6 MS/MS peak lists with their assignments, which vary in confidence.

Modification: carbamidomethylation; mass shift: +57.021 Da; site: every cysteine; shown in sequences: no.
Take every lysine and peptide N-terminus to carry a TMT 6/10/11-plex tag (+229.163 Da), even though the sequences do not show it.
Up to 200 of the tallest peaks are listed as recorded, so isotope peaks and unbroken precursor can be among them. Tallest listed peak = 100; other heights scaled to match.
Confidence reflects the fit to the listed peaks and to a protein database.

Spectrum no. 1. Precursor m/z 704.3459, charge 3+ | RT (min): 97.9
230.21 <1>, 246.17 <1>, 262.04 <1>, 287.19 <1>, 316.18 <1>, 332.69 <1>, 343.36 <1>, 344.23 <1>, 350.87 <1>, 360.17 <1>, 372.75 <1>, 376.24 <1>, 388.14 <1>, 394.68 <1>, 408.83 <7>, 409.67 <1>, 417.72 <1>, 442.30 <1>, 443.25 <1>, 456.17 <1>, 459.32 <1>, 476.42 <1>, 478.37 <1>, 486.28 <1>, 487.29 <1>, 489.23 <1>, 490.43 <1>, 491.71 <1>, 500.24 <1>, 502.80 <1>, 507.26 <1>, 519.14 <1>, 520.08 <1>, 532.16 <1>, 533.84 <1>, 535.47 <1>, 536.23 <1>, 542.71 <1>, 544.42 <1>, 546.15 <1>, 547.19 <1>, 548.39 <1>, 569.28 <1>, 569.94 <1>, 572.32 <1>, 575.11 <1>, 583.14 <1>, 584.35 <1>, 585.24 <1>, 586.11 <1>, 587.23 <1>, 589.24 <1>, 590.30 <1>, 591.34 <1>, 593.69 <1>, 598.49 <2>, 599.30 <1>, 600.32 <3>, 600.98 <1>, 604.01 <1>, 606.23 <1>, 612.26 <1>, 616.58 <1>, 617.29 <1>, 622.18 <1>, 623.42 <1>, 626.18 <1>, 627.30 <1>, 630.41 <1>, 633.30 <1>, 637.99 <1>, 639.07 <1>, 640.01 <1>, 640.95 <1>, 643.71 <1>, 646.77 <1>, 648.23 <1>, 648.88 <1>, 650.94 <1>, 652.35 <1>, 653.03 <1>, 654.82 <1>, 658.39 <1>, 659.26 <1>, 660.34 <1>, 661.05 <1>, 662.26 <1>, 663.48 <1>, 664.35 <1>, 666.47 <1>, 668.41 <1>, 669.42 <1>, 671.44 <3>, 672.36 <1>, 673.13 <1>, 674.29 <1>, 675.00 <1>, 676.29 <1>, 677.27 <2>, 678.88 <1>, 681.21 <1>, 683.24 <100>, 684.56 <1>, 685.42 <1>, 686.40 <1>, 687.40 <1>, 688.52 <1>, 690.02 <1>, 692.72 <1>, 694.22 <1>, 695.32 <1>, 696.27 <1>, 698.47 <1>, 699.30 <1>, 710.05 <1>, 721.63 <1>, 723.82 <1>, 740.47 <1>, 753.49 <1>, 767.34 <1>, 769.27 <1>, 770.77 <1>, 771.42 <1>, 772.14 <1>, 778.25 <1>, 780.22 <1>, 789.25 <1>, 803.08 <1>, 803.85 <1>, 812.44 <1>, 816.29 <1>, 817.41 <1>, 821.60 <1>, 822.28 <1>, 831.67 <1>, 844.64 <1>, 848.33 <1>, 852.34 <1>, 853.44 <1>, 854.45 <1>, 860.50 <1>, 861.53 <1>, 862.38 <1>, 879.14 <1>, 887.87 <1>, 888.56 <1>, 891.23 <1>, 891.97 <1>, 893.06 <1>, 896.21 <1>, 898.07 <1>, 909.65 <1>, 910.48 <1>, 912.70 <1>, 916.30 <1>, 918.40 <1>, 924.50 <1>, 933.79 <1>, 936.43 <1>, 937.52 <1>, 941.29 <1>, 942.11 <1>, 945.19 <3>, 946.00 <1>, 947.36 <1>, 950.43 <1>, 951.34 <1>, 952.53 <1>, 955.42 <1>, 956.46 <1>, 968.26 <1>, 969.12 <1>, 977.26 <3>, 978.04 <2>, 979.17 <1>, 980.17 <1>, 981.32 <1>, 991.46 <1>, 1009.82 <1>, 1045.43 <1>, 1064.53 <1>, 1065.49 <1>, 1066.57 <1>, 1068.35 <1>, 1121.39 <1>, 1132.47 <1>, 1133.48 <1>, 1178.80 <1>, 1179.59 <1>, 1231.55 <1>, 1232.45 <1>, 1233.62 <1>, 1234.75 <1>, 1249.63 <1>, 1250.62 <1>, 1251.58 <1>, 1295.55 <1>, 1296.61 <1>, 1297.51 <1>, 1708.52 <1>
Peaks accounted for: 408.83 = b4²⁺, 683.24 = b3-H2O
What it could be: {"GGKDYSEM(ox)YVTCAR": 0.75}

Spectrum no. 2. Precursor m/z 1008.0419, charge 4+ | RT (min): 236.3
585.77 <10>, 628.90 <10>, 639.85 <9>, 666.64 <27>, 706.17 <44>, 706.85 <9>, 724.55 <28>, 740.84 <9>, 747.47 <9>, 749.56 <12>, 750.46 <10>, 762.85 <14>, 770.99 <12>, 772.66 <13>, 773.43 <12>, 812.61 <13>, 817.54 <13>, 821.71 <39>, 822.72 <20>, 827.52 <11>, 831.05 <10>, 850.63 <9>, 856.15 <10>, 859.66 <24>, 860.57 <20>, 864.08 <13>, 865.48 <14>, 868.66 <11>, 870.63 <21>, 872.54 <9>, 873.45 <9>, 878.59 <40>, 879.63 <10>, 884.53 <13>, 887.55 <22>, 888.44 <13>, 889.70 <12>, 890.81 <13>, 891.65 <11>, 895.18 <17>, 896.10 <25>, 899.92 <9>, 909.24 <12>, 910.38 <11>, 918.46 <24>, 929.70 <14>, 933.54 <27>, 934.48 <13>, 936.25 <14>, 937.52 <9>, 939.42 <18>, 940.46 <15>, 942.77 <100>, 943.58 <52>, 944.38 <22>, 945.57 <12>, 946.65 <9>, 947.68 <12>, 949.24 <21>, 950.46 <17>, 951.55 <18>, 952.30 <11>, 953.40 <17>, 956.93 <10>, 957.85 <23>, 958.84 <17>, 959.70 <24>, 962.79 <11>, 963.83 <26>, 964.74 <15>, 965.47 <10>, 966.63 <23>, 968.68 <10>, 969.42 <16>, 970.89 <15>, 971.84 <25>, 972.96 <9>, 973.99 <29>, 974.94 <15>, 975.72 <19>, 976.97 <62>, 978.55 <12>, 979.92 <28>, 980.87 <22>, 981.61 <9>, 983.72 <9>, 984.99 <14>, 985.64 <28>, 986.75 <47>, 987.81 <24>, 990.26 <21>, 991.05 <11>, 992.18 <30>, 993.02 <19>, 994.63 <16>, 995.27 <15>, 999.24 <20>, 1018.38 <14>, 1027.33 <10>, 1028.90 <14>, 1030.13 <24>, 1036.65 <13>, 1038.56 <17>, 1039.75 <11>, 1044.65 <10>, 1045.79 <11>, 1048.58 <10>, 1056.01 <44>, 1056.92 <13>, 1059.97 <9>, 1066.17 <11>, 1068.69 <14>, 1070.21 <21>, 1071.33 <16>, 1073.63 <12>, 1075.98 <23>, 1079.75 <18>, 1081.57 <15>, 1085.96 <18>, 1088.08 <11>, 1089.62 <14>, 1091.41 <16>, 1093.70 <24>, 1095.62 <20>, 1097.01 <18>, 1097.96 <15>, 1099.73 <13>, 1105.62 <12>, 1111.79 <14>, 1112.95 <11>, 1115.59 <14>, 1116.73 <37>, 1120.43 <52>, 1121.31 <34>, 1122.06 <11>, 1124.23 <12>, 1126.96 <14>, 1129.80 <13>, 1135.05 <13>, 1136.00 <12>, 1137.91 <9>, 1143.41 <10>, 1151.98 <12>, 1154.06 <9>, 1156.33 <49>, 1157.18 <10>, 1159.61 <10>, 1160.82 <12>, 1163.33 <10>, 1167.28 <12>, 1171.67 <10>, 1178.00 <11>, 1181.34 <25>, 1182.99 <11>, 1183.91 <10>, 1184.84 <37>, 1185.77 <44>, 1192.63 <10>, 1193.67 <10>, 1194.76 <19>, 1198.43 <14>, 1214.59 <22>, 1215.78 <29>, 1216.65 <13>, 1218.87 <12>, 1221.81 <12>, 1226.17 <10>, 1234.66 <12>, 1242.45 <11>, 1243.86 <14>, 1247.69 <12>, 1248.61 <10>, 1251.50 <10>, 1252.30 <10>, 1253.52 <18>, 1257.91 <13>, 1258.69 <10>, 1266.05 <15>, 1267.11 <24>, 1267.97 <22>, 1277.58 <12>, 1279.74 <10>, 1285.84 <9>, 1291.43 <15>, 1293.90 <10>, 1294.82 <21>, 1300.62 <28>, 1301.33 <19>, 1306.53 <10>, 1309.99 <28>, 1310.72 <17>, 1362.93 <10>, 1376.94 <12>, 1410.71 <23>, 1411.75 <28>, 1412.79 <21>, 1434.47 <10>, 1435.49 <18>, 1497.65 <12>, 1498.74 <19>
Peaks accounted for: 706.17 = y12²⁺, 821.71 = b15²⁺, 827.52 = b7, 884.53 = b8, 887.55 = y7, 888.44 = y7 M+1, 942.77 = b17²⁺, 1056.01 = b19²⁺, 1115.59 = y9, 1120.43 = b20²⁺, 1214.59 = y10, 1410.71 = y12, 1497.65 = y13
What it could be: {"VLVTGGAGYIGSHTVLELLEAGYSPVVIDNFHNSIR with an M+2 precursor": 0.40}

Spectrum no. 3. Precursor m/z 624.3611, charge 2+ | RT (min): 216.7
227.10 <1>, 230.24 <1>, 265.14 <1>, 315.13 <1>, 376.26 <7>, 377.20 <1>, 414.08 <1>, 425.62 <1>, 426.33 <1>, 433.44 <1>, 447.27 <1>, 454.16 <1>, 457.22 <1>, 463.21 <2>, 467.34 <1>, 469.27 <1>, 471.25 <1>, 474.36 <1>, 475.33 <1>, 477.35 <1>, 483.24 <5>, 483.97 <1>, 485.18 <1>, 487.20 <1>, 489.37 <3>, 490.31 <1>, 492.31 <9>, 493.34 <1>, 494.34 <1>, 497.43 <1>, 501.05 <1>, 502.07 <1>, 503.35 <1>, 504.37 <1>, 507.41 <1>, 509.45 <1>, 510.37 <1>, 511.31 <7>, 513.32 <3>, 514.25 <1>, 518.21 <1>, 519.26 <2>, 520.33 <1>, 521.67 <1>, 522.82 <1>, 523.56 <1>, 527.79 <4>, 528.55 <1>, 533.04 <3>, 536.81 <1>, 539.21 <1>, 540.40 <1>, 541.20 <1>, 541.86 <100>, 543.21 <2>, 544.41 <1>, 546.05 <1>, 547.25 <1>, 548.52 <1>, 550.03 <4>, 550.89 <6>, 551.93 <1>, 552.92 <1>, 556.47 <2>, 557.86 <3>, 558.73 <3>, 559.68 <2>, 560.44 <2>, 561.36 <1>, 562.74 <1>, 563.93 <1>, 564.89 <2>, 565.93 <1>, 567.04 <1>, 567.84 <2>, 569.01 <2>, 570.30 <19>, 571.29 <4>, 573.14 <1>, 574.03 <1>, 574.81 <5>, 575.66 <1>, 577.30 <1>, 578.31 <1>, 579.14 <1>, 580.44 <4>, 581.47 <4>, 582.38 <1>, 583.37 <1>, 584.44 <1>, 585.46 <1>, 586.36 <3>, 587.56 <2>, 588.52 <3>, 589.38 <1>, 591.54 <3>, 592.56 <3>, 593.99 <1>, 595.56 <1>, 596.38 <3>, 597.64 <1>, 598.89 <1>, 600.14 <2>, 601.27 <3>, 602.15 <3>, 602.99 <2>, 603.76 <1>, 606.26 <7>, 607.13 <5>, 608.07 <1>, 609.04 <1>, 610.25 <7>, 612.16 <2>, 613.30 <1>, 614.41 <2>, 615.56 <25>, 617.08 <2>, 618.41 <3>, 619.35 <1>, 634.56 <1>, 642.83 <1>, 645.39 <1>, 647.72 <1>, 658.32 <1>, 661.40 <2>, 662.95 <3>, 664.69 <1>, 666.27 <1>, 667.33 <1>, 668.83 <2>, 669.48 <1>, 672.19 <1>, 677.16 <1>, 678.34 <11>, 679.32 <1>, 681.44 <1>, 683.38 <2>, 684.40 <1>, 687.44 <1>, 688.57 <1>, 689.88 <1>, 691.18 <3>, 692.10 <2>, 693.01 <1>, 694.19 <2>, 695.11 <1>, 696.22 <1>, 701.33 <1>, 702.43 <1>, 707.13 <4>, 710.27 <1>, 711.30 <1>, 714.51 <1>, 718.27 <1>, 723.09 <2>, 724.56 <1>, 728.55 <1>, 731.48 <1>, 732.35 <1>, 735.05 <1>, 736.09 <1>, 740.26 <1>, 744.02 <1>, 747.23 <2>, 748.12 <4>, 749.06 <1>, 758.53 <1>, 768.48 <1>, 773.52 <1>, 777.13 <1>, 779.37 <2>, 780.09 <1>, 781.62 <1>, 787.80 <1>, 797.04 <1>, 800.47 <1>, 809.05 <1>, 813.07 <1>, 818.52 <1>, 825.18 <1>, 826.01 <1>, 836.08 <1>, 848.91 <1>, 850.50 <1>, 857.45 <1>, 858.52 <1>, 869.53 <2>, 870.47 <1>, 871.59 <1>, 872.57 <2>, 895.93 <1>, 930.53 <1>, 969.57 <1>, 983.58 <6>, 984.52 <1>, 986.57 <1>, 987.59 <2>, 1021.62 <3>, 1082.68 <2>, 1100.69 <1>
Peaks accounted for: 570.30 = b3, 571.29 = b3 M+1, 615.56 = precursor-H2O²⁺, 678.34 = y6, 679.32 = y6 M+1, 983.58 = b7, 984.52 = b7 M+1
What it could be: {"LNIPTTNVF": 0.90}
Precursor error: -3.8 ppm; Backbone bonds with an ion: 2 of 8; Organism: Rattus norvegicus

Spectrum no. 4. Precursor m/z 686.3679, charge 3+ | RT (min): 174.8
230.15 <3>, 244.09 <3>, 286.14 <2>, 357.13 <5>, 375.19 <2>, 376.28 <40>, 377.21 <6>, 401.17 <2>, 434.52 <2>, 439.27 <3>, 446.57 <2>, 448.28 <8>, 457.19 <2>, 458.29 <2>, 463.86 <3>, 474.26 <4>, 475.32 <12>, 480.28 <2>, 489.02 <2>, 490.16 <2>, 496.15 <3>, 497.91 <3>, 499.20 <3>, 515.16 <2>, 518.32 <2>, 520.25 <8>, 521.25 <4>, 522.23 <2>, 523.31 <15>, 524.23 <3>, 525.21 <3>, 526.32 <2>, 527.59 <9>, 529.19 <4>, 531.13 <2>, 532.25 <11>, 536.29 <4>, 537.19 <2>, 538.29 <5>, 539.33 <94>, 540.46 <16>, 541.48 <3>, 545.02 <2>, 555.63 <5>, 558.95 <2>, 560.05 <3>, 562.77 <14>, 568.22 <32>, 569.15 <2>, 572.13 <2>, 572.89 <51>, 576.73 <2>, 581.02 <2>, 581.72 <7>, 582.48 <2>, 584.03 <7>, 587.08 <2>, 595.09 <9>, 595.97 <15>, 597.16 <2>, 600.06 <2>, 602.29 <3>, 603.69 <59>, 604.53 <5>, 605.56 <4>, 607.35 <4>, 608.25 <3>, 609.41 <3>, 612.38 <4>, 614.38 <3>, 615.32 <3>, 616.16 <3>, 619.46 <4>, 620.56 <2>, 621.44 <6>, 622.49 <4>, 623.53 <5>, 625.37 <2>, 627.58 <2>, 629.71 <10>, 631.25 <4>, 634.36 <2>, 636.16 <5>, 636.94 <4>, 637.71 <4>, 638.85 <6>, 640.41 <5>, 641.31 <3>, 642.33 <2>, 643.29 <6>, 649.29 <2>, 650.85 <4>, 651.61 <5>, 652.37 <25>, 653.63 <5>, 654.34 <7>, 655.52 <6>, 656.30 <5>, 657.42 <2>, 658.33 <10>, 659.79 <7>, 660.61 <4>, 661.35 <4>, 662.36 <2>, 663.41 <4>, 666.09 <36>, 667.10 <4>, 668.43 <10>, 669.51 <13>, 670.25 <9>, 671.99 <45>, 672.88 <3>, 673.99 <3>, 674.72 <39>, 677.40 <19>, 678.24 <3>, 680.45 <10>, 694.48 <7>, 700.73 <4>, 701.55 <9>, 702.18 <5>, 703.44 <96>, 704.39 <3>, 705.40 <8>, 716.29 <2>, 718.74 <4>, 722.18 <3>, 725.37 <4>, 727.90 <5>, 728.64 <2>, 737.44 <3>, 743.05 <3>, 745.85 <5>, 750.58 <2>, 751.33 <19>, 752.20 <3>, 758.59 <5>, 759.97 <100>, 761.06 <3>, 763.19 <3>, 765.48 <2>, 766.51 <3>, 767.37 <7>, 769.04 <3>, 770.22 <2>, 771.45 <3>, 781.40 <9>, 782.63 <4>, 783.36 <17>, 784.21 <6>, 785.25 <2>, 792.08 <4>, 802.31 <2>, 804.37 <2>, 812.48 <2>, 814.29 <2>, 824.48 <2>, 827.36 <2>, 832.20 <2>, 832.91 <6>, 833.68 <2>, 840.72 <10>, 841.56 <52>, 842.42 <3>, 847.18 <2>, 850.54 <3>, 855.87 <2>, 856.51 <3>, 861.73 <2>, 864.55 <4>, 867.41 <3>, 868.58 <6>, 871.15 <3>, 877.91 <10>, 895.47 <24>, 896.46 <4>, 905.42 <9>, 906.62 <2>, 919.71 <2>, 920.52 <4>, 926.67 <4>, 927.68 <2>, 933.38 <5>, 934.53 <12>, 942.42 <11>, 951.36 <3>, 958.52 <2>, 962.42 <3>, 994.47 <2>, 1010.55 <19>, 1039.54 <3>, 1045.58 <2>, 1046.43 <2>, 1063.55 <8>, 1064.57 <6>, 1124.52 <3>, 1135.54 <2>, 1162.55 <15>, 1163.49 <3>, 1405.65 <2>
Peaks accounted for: 376.28 = y1, 377.21 = y1 M+1, 448.28 = y5²⁺, 523.31 = b8-H2O²⁺, 529.19 = b3, 532.25 = b8²⁺, 539.33 = y2, 540.46 = y2 M+1, 572.89 = b9-H2O²⁺, 629.71 = b10-H2O²⁺, 643.29 = b4, 652.37 = y3, 680.45 = precursor-H2O³⁺, 703.44 = b11²⁺, 751.33 = b12-H2O²⁺ or b12-NH3²⁺, 759.97 = b12²⁺, 781.40 = y4, 841.56 = b13²⁺, 895.47 = y5, 896.46 = y5 M+1, 905.42 = b6, 906.62 = b6 M+1, 962.42 = b7, 1063.55 = b8, 1064.57 = b8 M+1, 1162.55 = b9, 1163.49 = b9 M+1, 1405.65 = b11
What it could be: {"ADINDFGTVNEIYK": 0.99}
Precursor error: -3.1 ppm; Backbone bonds with an ion: 10 of 13

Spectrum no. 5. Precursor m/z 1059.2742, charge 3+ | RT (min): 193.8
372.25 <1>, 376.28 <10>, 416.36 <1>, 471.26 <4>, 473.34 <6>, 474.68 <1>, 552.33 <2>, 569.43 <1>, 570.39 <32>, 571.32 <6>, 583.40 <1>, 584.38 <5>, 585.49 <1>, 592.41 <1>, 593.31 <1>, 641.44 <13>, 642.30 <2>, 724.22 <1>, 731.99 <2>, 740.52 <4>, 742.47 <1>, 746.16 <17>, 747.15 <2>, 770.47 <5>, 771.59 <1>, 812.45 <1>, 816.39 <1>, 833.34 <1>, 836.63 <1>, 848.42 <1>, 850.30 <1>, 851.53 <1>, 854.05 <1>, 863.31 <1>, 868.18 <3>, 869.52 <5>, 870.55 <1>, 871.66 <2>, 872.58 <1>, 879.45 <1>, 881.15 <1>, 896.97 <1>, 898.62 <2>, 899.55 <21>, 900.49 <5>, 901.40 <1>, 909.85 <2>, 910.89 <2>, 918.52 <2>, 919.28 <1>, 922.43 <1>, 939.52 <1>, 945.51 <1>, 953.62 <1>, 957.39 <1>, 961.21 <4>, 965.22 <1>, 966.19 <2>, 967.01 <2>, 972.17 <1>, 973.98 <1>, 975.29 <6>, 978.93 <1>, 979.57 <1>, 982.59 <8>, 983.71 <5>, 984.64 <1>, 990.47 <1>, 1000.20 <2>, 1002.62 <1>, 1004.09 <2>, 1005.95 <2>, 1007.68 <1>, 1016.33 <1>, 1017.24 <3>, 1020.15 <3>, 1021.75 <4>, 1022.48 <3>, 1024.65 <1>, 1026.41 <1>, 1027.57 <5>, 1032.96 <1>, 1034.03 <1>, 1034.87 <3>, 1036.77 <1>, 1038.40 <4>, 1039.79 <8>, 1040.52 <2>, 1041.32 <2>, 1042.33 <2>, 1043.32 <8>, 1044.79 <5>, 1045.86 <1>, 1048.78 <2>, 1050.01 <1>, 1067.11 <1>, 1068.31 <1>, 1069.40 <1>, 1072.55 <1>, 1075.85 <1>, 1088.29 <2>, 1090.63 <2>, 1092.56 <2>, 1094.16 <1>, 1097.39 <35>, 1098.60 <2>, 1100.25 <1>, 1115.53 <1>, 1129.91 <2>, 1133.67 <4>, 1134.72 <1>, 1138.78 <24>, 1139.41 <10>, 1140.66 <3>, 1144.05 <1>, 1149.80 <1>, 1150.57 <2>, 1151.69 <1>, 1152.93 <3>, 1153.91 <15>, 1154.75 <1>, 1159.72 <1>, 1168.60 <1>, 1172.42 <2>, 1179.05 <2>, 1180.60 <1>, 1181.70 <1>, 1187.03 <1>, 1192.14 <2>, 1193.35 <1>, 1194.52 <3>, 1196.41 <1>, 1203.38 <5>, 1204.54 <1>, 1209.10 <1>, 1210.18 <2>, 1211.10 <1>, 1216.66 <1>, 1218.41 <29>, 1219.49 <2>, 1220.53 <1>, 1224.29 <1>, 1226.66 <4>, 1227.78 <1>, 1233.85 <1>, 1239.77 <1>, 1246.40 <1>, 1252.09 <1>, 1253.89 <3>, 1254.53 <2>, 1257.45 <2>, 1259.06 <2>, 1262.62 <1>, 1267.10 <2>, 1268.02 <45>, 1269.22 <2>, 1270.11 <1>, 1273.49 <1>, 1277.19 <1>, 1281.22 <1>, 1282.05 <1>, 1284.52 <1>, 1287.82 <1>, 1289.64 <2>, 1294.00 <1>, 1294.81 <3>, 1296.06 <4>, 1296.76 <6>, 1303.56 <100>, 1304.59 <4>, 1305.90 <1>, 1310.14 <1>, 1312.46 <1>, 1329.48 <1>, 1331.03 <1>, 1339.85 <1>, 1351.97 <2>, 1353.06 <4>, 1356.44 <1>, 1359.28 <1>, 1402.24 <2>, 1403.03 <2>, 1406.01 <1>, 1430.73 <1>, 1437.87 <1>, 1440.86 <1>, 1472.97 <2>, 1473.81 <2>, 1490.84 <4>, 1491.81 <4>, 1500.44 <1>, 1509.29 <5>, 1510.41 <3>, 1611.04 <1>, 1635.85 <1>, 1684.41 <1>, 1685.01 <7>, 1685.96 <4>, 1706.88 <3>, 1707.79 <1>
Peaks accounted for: 376.28 = y1, 471.26 = b3, 473.34 = y2, 570.39 = y3, 571.32 = y3 M+1, 584.38 = b4, 585.49 = b4 M+1, 641.44 = y4, 642.30 = y4 M+1, 740.52 = y5, 746.16 = b9²⁺, 770.47 = b5, 771.59 = b5 M+1, 868.18 = b11²⁺, 869.52 = y6, 870.55 = y6 M+1, 899.55 = b6, 900.49 = b6 M+1, 975.29 = b13²⁺, 982.59 = y7, 983.71 = y7 M+1, 1021.75 = y14²⁺, 1039.79 = b14²⁺, 1097.39 = b15²⁺, 1133.67 = b8, 1134.72 = b8 M+1, 1138.78 = y16²⁺, 1153.91 = b16²⁺, 1203.38 = y17²⁺, 1218.41 = b17²⁺, 1226.66 = y9, 1227.78 = y9 M+1, 1268.02 = b18²⁺, 1303.56 = b19²⁺, 1351.97 = b20²⁺, 1490.84 = b9, 1491.81 = b9 M+1, 1685.01 = y13, 1685.96 = y13 M+1
What it could be: {"AAVLWEPHKPFTIEDIEVAPPK with an M+1 precursor": 0.99}
Backbone bonds with an ion: 16 of 21

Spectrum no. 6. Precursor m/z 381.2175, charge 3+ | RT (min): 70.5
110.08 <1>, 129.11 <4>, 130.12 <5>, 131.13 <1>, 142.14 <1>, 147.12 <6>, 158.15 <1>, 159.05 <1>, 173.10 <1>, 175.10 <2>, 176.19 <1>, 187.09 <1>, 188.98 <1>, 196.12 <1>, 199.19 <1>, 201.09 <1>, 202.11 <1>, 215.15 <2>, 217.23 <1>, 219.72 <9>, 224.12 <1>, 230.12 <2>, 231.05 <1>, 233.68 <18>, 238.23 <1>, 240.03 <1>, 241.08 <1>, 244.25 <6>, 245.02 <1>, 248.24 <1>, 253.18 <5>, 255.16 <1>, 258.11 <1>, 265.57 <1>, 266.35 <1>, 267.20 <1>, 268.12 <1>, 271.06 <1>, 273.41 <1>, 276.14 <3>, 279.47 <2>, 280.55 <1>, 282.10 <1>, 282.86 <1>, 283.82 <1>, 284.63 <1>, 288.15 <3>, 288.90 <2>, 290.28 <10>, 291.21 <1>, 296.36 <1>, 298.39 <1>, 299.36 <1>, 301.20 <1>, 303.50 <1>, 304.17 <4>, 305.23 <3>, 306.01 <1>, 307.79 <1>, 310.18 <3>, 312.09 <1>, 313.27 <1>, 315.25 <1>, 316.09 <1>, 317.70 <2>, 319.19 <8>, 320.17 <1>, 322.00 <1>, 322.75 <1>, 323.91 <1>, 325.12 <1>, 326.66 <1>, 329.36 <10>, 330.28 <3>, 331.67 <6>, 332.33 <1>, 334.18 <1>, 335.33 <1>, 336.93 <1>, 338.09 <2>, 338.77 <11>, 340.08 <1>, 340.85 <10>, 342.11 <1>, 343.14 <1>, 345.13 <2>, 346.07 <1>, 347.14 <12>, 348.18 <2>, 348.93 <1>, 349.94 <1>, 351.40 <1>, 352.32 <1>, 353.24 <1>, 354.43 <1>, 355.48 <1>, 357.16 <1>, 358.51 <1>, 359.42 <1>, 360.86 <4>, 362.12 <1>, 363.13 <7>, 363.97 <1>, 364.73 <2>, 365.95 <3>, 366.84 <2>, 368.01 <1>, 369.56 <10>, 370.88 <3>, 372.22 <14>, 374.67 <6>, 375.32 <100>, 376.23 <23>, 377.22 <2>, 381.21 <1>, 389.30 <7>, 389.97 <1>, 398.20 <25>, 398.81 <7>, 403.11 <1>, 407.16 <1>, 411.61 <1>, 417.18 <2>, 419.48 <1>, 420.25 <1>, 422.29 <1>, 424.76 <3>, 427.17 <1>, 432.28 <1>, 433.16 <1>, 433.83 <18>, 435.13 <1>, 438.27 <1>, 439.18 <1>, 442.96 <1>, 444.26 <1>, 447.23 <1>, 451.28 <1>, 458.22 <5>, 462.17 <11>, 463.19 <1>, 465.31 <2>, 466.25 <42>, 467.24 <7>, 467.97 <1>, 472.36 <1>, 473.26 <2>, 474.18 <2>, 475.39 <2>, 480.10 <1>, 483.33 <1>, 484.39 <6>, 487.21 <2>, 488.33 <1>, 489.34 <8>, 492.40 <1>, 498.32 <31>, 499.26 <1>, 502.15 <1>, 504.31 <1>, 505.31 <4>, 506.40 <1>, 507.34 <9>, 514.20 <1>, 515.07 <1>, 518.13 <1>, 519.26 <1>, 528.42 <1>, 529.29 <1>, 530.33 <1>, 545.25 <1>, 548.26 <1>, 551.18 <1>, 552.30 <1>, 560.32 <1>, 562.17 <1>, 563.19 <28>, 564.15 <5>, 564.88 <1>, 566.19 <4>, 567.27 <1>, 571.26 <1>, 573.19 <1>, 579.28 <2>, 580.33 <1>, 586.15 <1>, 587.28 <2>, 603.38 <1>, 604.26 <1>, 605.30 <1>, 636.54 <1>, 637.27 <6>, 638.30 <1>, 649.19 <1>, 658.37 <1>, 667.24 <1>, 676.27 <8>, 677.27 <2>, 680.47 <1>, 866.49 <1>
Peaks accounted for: 233.68 = b2²⁺, 276.14 = y2, 290.28 = b3²⁺, 331.67 = b4-H2O²⁺, 338.77 = y6²⁺, 340.85 = b4²⁺, 347.14 = y3, 375.32 = precursor-H2O³⁺, 398.20 = b5²⁺ or y7-H2O²⁺, 433.83 = b6²⁺, 462.17 = y4, 463.19 = y4 M+1, 466.25 = b2, 467.24 = b2 M+1, 484.39 = b7²⁺, 563.19 = y5, 564.15 = y5 M+1, 579.28 = b3, 580.33 = b3 M+1, 676.27 = y6, 677.27 = y6 M+1
What it could be: {"VHITDATR": 0.90}
Precursor error: -12.9 ppm; Backbone bonds with an ion: 6 of 7; Organism: Rattus norvegicus

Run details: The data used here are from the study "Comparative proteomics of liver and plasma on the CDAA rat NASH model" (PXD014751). This one is from Rattus norvegicus. The sample: strain: Han Wistar (RjHan:WI); time: 12 weeks on diet; diet: CDAA and CSAA animals mixed in one TMT plex. Digest: trypsin. Fragmentation was carried out by CID, with Orbitrap Fusion Lumos as the instrument. Expect fragment mass errors of up to 0.5 m/z.